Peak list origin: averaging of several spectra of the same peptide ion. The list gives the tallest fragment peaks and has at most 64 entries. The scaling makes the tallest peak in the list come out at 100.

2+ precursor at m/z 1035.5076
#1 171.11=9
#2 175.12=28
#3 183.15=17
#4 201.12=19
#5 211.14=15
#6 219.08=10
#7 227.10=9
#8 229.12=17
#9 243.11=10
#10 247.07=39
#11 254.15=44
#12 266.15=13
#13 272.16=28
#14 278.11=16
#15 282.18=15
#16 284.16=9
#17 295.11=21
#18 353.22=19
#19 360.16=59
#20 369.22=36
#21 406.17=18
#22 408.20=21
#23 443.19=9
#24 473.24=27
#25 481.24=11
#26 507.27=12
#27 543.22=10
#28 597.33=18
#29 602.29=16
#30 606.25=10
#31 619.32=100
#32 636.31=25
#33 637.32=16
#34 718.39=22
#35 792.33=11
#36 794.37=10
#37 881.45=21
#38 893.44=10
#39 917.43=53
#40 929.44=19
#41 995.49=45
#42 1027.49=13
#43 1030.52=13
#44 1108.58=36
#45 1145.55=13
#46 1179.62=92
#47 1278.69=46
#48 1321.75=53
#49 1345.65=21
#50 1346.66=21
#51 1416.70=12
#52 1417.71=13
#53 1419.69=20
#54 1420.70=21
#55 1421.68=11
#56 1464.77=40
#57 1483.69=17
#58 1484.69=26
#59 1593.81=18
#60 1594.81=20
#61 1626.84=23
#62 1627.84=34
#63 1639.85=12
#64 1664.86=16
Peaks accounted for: y_1 +R = 175.12 | y_5 = 619.32 | y_6 +V = 718.39 | y_7 +Y = 881.45 | y_8 +N = 995.49 | y_9 +L = 1108.58 | y_10 +A = 1179.62 | y_11 +V = 1278.69 | y_12 +W = 1464.77 | y_13 +E = 1593.81 | y_14 +A = 1664.86 | b_2 +YN = 278.11 | b_3 +Q = 406.17 | b_5 +AE = 606.25 | b_6 +W = 792.33 | y_5-17 = 602.29 | int. NQAE = 443.19 | int. YVPF = 507.27 | y_13 iso1 = 1594.81
Candidate: YNQAEWVALNYVPFAER
Estimated probability: 99%
Mods: none; Theoretical neutral mass: 2069.0007 Da; Matched intensity: 38%; Bonds covered: 12 of 16; Order not fixed by the main ion series: Y1-N2, P13-E16

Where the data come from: The sample material stems from Mus musculus. Ion dissociation was performed by HCD.